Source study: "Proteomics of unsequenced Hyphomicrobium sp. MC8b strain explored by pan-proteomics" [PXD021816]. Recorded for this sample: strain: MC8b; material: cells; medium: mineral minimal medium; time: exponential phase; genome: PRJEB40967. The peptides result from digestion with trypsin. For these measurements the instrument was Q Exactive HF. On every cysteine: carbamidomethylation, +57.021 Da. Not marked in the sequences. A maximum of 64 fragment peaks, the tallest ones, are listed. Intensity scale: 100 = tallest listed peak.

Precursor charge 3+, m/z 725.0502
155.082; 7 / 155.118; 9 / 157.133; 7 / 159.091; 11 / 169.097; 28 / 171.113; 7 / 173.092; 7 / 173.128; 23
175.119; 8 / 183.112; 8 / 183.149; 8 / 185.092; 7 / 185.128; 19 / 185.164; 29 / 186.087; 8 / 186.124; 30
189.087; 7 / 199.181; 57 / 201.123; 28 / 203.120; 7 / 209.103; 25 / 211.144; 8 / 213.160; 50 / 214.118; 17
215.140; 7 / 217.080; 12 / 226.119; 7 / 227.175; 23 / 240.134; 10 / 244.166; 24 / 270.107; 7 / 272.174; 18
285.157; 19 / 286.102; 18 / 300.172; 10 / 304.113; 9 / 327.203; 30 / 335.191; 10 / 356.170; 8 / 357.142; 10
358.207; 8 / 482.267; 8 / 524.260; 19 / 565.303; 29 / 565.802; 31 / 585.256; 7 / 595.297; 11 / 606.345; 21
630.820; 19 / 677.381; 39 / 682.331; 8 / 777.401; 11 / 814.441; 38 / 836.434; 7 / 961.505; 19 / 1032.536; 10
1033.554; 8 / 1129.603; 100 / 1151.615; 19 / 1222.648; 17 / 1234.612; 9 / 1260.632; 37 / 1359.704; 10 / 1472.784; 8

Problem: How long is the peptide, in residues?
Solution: It has 21 residues.

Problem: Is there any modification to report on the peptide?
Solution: None to report.

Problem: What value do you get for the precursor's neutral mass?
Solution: 2172.129 Da, i.e. (m/z − 1.00728) × 3.

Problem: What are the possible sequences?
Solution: LSDTANVLVMPAFHAASISTK [very high]

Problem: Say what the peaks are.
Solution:
335.191,y3
606.345,y6
677.381,y7
961.505,y9
1032.536,y10
1129.603,y11
565.303,y11²⁺
1260.632,y12
630.820,y12²⁺
1472.784,y14
201.123,b2
814.441,b8
1359.704,b13
159.091,y3-H2O²⁺
183.112,b2-H2O
585.256,b6-NH3
173.128,a2
285.157,int. ANV
286.102,int. SDT-H2O
304.113,int. SDT
327.203,int. NVL
356.170,int. AFH
524.260,int. PAFHA
595.297,int. PAFHAA
565.802,y11²⁺+i